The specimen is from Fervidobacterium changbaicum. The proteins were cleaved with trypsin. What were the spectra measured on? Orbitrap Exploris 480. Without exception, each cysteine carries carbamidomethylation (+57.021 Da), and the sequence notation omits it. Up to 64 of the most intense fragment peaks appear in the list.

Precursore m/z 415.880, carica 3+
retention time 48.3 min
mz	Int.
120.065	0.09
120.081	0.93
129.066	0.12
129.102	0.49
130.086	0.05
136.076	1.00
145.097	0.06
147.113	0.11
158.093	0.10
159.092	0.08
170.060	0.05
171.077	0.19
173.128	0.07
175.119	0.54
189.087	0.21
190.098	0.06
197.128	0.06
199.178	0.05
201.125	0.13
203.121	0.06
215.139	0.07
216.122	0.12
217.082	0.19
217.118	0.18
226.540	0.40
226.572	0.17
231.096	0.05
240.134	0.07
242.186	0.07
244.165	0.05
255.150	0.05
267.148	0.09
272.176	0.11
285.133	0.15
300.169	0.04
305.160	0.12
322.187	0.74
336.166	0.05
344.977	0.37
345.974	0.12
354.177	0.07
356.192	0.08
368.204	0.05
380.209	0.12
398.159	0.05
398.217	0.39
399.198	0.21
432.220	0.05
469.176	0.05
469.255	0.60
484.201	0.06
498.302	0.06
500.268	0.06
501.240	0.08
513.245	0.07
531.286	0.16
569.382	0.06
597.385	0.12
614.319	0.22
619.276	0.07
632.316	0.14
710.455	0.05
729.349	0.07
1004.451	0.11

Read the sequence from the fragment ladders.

The precursor m/z of 415.880 at charge 3+ translates to a neutral mass of 1244.618 Da.

y ions in order from the C-terminus, measured from water plus a proton (19.018):
y1 175.119: +156.101 = R
y2 322.187: +147.068 = F
y3 469.255: +147.068 = F
y4 632.316: +163.061 = Y
y ion 1004.451: +372.135 = an unresolved gap
Between the last y ion and the whole peptide (MH+): 241.17 = maybe K + L/I; order not shown

Starting from a proton (1.007), the b series reads from the N-terminus:
b2 242.186: +241.179 = maybe K + L/I; order not shown
b4 500.268: +258.082 = possibly E + E
b5 614.319: +114.051 = N

Together the steps give <241.179><258.082>NYFFR, with each open stretch written as its mass.

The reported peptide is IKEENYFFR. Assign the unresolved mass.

IK accounts for the 241.179 gap (calc. 241.179).
EE accounts for the 258.082 gap (calc. 258.085).
Whole peptide: calculated 1244.619 Da, measured 1244.618.

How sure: 99%
Matched peaks:
136.076 → Y immonium
120.081 → F immonium
322.187 → y2
469.255 → y3
175.119 → y1
614.319 → b5
632.316 → y4
305.160 → y2-NH3
1004.451 → y7
158.093 → y1-NH3
242.186 → b2
500.268 → b4